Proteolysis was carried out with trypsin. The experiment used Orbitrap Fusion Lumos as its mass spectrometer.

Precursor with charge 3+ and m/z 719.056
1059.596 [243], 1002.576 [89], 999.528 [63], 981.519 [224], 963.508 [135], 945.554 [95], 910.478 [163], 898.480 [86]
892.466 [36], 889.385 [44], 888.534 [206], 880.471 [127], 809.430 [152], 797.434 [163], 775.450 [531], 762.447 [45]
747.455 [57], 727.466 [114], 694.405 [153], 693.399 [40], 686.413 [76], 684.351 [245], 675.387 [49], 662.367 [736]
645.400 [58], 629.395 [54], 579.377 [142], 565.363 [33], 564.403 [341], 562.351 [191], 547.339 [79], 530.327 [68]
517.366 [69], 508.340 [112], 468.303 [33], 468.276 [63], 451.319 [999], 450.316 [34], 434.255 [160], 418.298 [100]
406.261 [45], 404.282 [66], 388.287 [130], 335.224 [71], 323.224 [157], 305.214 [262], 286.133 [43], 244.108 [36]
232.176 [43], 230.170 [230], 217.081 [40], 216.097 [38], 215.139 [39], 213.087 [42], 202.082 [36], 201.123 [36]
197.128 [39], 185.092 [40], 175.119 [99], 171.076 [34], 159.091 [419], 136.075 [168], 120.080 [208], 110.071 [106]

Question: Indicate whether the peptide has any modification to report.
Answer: Yes, it bears a TMTpro tag on the N-terminus and a TMTpro tag on K14.

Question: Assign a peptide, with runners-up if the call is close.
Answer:
1. (tmtpro)-ELDLLGGGWTDDQK(tmtpro) - confident

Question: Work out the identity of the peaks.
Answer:
451.319  y1
579.377  y2
694.405  y3
809.430  y4
910.478  y5
434.255  b1
547.339  b2
662.367  b3
775.450  b4
888.534  b5
945.554  b6
1002.576  b7
1059.596  b8
562.351  y2-NH3
892.466  y5-H2O
406.261  a1
747.455  a4
217.081  int. TD
244.108  int. GW
159.091  Imm-W
305.214  cleaved tag
Probably co-isolated: (tmtpro)-YSELTTLTSQYIK(tmtpro) [z=3] - y2 564.403, b3 684.351, y3 727.466, b4 797.434, b5 898.480, b6 999.528